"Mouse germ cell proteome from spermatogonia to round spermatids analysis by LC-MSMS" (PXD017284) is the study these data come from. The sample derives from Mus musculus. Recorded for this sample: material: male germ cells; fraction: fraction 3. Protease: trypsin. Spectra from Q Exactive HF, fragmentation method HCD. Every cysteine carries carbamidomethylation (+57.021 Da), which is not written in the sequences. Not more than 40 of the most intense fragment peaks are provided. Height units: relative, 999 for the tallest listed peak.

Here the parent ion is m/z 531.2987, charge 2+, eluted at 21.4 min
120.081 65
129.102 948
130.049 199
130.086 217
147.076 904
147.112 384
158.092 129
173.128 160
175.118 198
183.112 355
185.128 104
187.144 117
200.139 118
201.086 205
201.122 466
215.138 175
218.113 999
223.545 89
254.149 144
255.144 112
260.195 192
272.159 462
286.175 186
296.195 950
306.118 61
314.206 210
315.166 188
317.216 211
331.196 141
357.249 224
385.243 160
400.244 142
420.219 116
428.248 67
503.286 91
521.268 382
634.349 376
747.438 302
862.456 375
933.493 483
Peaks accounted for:
* 933.493 = y(9)
* 521.268 = y(5)
* 634.349 = y(6)
* 862.456 = y(8)
* 183.112 = b(2)-NH3
* 747.438 = y(7)
* 175.118 = y(1)
* 315.166 = b(3)
* 286.175 = int. LTA
* 158.092 = y(1)-NH3
* 200.139 = b(2)
* 420.219 = y(4)
* 428.248 = b(4)
Possible identities: {"KADILTASSR": "99%"}
Mods: none
Elemental formula: C44H80N14O16
Precursor error: -4.5 ppm
Explained intensity: 29%
Protein match: Centrosome-associated protein ALMS1 (Alms1, Q8K4E0)
Location: 576-585
Species: Mus musculus
Neutral mass: 1060.583 Da
Order not fixed by the main ion series: A7-S9